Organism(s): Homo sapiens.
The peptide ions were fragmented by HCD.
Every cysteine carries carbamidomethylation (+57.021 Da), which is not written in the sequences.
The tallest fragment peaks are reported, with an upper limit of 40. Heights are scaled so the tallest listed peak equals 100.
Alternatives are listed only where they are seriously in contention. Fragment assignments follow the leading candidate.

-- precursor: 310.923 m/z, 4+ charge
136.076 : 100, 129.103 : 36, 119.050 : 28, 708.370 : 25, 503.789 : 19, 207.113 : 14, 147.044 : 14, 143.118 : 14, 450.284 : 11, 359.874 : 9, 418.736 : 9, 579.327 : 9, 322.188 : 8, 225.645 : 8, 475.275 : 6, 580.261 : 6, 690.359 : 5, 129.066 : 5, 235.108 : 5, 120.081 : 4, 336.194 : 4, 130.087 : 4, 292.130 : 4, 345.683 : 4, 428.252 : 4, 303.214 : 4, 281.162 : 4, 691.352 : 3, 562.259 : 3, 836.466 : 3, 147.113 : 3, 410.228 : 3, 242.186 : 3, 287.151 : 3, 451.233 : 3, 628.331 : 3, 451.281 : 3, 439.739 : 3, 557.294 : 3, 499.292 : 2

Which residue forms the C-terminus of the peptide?
Lysine, K.

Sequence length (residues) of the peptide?
10 amino acid residues.

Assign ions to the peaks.
147.11 (y1 +K), 303.21 (y2 +R), 450.28 (y3 +F), 225.65 (y3 2+), 579.33 (y4 +E), 708.37 (y5 +E), 836.47 (y6 +K), 418.74 (y6 2+), 475.28 (y7 2+ +L), 503.79 (y8 2+ +G), 336.19 (y8 3+), 359.87 (y9 3+ +A), 235.11 (b2 +YA), 292.13 (b3 +G), 129.10 (y1-H2O), 130.09 (y1-NH3), 281.16 (y4-H2O 2+), 690.36 (y5-H2O), 345.68 (y5-H2O 2+), 207.11 (a2), 129.07 (int(AG)), 242.19 (int(LK)), 428.25 (int(GLKE)), 120.08 (F immonium), 136.08 (Y immonium)

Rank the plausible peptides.
YAGLKEEFRK
P(correct): 0.99
Also possible: nothing close

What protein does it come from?
Glutathione S-transferase omega-1 (GSTO1, P78417), residues 139 to 148.

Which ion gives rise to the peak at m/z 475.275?
m/z 475.275 is due to y7 2+, that is, the last 7 residues (LKEEFRK), charge 2+.